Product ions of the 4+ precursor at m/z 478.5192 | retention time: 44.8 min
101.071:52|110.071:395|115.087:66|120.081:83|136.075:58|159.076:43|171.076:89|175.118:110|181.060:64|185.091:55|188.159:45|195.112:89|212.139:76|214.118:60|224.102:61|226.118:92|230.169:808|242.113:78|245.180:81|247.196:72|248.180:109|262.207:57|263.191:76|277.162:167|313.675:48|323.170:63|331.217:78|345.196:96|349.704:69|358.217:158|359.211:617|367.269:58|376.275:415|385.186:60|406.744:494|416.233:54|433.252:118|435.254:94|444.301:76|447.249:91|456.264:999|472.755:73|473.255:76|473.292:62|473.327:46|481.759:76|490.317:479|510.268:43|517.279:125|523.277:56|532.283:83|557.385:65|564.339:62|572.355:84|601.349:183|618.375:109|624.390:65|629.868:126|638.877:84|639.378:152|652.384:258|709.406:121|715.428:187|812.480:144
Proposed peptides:
1. [TMT6plex]-EPPVGTTSTPPQNK[TMT6plex]: 99%
Theoretical neutral mass: 1910.0515 Da; Intensity explained: 60%; Bond coverage: 9 of 13; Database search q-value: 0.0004; Protein: Transcriptional regulator Kaiso (Zbtb33, Q8BN78); Species: Mus musculus; Measured neutral mass: 1910.048 Da
Fragment annotation:
imm Q	101.07
int. GT	159.08
int. PP	195.11
int. PQ	226.12
intact tag	230.17
int. PPQ	323.17
a1	331.22
y4-17(2+)	349.70
y4(2+)	358.22
b1	359.21
y1	376.28
y5(2+)	406.74
b2	456.26
y2-17	473.29
y2	490.32
y3-17	601.35
y3	618.38
a4	624.39
b4	652.38
b5	709.41
y4	715.43
y5	812.48

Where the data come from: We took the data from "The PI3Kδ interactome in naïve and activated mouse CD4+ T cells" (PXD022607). The sample was obtained from Mus musculus. Enzymatic digestion was performed using trypsin. Data were collected with HCD fragmentation on Q Exactive Plus.